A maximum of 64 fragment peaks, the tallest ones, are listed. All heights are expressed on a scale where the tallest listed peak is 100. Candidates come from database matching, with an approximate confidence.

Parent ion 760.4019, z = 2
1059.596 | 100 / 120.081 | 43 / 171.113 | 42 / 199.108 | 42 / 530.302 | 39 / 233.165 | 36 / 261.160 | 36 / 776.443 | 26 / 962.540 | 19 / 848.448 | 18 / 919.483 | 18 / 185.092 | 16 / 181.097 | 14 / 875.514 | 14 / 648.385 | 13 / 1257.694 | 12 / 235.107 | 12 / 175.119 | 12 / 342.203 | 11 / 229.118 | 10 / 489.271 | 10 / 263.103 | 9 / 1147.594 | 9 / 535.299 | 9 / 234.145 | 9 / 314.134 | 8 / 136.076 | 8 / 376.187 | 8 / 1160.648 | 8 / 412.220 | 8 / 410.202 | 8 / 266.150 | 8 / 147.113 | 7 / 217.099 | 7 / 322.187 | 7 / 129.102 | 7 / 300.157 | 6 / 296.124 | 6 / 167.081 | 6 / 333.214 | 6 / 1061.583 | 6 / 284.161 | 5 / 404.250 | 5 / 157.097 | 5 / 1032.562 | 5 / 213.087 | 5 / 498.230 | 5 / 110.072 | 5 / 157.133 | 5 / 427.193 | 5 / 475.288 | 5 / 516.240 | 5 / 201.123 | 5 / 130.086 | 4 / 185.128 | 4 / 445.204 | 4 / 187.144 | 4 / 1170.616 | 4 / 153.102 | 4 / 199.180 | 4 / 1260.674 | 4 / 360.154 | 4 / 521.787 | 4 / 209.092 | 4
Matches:
* FDPTPSVQLNVFR | 99%
Chemical formula: C70H106N18O20 | Calculated monoisotopic mass: 1518.7831 Da | Explained intensity: 62% | Bonds covered: 10 of 12 | From protein: J domain-containing protein (dnj-7, P91189) | Position in protein: 283-295 | Neutral mass: 1518.789 Da | Residues the ladder does not order: F1-D2, N10-V11
Marked peaks: y1 175.119, y2 322.187, y4 535.299, y5 648.385, y6 776.443, y7 875.514, y8 962.540, y9 1059.596, y9^2 530.302, y10 1160.648, y11 1257.694, b2 263.103, b3 360.154, y9-NH3^2 521.787, a2 235.107, internal PS-CO 157.097, internal PS-H2O 167.081, internal PT-CO 171.113, internal PT-H2O 181.097, internal PS 185.092, internal PT 199.108, internal DP 213.087, internal PSV-H2O 266.150, internal PSV 284.161, internal DPT-H2O 296.124, internal DPT 314.134, internal PSVQ 412.220, imm(F) 120.081
Probable second peptide in the scan: FLIDLASGGTAAAVSK [z=2] - y1 147.113, y2 234.145, b2 261.160, y3 333.214, y4 404.250, y5 475.288, b4 489.271, y10 848.448, y11 919.483, y13 1147.594, y14 1260.674

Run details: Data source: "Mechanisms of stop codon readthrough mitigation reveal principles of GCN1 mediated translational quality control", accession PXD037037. Organisms in this study: Caenorhabditis elegans and Homo sapiens. Enzyme used for proteolysis: trypsin. Spectra were acquired by HCD fragmentation; the instrument was Q Exactive HF.